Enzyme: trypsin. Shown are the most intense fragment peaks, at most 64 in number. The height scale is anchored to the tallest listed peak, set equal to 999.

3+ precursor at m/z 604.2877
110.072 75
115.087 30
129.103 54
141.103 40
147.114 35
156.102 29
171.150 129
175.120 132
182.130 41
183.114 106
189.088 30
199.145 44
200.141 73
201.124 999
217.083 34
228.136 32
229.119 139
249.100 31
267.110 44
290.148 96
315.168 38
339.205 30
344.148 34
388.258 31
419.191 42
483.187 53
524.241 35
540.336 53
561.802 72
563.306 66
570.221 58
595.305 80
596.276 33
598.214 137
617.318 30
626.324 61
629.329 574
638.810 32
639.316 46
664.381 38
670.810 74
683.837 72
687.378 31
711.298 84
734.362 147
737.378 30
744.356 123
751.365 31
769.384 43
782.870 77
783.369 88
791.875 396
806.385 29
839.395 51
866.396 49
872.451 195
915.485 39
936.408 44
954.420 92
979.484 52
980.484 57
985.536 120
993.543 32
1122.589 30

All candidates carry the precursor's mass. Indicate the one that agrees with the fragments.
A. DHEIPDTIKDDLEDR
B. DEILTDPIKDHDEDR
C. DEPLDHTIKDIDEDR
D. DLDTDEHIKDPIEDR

Option D. Matched b and y ions by option: 3 for A, 5 for B, 4 for C and 16 for D.

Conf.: 99%
Assignments: 201.12 [a2] | 629.33 [y5] | 791.88 [y13(2+)] | 872.45 [y7] | 734.36 [y12(2+)] | 229.12 [b2] | 175.12 [y1] | 744.36 [y6] | 985.54 [y8] | 290.15 [y2] | 783.37 [y13-NH3(2+)] | 782.87 [y13-H2O(2+)] | 110.07 [immonium H] | 683.84 [y11(2+)] | 561.80 [y9(2+)] | 626.32 [y10(2+)] | 483.19 [internal TDEH] | 267.11 [internal EH] | 419.19 [y3] | 315.17 [y5(2+)] | 217.08 [internal DT] | 344.15 [b3] | 249.10 [internal EH-H2O] | 189.09 [internal DT-CO] | 617.32 [y10-H2O(2+)] | 1122.59 [y9]